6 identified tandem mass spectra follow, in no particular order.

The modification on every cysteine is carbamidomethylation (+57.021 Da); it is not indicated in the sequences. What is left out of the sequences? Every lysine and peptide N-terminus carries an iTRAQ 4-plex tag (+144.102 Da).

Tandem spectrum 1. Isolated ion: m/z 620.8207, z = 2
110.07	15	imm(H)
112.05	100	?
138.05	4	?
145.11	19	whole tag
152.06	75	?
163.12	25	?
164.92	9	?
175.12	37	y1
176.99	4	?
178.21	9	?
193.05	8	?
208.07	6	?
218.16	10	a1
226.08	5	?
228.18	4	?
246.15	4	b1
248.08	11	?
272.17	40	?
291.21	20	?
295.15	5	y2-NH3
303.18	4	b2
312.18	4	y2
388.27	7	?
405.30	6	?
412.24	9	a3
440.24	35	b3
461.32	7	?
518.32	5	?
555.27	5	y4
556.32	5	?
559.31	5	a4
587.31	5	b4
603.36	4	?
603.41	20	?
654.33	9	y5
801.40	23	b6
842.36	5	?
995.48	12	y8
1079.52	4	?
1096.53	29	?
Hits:
- TGHFVDQHR, 99%
Modified residues: only the fixed ones
Monoisotopic mass: 1239.6231 Da
Bonds covered: 8 of 8
Protein match: Apoptosis-associated speck-like protein containing a CARD (Pycard, Q9EPB4)
Residues: 109-117

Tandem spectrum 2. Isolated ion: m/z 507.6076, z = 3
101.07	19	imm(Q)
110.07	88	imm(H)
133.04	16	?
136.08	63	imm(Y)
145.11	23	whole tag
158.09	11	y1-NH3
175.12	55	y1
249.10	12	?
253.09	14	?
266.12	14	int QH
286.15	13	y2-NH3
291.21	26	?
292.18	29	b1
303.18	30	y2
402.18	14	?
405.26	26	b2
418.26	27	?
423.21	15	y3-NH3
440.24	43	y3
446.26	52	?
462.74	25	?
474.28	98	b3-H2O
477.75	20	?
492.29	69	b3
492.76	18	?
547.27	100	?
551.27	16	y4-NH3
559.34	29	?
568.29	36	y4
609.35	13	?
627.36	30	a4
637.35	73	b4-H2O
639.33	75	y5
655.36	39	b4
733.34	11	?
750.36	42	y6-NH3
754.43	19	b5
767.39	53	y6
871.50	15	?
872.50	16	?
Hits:
- FLSYVQAQHQR, 99%
Modified residues: only the fixed ones
Monoisotopic mass: 1519.8017 Da
Bonds covered: 10 of 10
Protein match: 2-methoxy-6-polyprenyl-1,4-benzoquinol methylase, mitochondrial (Coq5, Q9CXI0)
Residues: 124-134

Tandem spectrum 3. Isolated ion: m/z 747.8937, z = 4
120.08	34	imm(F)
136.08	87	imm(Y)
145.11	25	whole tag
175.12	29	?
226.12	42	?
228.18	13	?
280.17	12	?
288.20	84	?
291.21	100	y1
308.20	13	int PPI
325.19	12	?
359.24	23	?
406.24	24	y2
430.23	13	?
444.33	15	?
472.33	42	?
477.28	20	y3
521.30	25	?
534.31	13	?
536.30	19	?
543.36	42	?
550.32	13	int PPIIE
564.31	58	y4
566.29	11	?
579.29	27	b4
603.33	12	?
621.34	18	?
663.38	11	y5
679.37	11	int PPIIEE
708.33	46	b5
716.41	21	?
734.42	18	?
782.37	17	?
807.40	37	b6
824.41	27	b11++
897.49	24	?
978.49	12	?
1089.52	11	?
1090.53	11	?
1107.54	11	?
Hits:
- FATDEVFEEYKPPIIEEVSADK, 90%
Modified residues: only the fixed ones
Monoisotopic mass: 2987.5381 Da
Bonds covered: 9 of 21
Protein match: Fibrous sheath CABYR-binding protein (Fscb, A1EGX6)
Residues: 420-441

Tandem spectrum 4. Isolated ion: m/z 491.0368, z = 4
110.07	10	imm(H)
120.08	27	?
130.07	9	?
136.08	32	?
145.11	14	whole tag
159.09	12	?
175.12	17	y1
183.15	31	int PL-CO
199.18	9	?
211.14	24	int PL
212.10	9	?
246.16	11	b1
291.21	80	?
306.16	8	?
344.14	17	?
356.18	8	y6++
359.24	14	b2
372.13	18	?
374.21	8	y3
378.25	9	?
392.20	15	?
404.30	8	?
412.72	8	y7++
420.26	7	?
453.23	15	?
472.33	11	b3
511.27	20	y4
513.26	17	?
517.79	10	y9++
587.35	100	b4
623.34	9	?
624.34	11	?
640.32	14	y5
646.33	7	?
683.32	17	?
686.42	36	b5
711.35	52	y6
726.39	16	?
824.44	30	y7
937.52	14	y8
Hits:
- TLIDVLQPLIAEHQAR, 99%
Modified residues: only the fixed ones
Monoisotopic mass: 1960.1227 Da
Bonds covered: 13 of 15
Protein match: Tryptophan--tRNA ligase, cytoplasmic (Wars1, P32921)
Residues: 437-452

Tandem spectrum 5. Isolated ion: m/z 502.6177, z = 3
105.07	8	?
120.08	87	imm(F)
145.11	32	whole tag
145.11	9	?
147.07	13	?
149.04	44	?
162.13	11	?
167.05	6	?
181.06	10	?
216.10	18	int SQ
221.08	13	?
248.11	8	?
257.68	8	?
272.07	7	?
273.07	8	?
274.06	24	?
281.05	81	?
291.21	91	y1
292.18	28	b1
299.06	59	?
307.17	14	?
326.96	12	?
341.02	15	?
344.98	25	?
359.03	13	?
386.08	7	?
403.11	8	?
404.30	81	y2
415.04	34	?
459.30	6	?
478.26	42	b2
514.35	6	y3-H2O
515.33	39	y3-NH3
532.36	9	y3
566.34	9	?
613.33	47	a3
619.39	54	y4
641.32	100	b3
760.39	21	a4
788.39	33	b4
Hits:
- FWYFVSQLK, 99%
Modified residues: only the fixed ones
Monoisotopic mass: 1504.8322 Da
Bonds covered: 8 of 8
Protein match: Large ribosomal subunit protein eL20 (Rpl18a, P62717)
Residues: 44-52

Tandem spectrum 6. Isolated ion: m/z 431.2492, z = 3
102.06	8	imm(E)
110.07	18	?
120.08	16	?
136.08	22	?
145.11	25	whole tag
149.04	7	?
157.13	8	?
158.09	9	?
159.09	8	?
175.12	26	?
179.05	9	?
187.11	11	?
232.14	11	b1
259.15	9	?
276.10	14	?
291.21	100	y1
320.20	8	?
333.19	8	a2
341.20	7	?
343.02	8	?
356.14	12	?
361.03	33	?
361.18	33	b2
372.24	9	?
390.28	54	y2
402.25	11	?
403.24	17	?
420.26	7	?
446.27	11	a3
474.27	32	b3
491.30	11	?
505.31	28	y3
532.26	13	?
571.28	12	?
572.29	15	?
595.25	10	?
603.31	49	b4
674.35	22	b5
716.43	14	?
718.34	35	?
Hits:
- SELEAIDVK, 99%
Modified residues: only the fixed ones
Monoisotopic mass: 1290.7275 Da
Bonds covered: 8 of 8
Protein match: Dynein axonemal heavy chain 17 (Dnah17, Q69Z23)
Residues: 738-746

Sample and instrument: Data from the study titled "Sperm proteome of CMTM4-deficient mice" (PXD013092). Sample organism: Mus musculus. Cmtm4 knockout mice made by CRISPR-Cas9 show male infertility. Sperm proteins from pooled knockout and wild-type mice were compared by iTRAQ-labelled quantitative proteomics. Conditions of this sample: material: sperm; itraq mix: Cmtm4 knockout and wild type. The peptides result from digestion with trypsin. Instrument used: Q Exactive.